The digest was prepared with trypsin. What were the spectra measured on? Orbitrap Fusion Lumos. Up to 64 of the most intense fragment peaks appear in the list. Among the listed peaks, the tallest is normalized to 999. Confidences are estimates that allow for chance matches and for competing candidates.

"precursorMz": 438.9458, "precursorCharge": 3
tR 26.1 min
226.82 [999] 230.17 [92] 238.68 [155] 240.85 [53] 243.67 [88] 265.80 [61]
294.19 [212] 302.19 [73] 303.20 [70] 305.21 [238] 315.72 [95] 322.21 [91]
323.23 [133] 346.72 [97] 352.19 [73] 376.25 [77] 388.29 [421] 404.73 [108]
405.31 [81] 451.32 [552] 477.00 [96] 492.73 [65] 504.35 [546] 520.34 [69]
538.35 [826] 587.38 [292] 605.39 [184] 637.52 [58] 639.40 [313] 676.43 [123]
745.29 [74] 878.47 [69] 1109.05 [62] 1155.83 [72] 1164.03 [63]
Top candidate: K[+304.2071]ATATSK[+304.2071]
Conf.: 80%
Precursor neutral mass: 1313.816 Da
Peak identities:
y2 538.35
y1 451.32
b2 504.35
y3 639.40
b3-H2O 587.38
intact tag 305.21
b3-H2O²⁺ 294.19
b3 605.39
b4 676.43
y4-H2O²⁺ 346.72
b2-H2O²⁺ 243.67
a1 405.31
b3²⁺ 303.20
y2-H2O 520.34